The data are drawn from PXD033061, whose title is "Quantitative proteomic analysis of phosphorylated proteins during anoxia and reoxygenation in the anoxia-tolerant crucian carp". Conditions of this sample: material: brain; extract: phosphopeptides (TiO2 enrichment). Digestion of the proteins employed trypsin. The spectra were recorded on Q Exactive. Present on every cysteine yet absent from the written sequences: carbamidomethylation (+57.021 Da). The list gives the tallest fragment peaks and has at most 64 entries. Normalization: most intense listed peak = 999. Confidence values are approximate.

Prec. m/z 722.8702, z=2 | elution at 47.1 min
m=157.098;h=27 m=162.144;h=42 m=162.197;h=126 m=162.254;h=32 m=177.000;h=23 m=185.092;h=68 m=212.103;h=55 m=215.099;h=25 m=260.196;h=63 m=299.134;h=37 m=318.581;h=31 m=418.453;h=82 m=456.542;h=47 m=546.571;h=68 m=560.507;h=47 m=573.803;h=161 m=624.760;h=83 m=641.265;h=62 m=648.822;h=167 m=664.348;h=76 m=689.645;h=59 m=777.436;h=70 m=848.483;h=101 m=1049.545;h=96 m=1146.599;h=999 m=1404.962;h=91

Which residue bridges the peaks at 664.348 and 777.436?
A residue mass of 113.084, that of leucine or isoleucine (L/I), matches the observed gap of 113.088.

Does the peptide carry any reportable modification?
No, nothing to report.

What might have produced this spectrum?
SPNPSNALESSTLK (confidence 99%)

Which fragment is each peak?
a2 157.098, b2 185.092, int PN 212.103, y2 260.196, b3 299.134, y11^2+ 573.803, y6 664.348, y7 777.436, y10 1049.545, y11 1146.599

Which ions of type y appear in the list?
y2, y6, y7, y10 and y11.

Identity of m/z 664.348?
m/z 664.348 represents y6, namely the last 6 residues (ESSTLK), charge 1+.

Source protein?
Endophilin-B2-like isoform X1 (LOC113074960, A0A6P6N555, Carassius auratus), residues 324 to 337.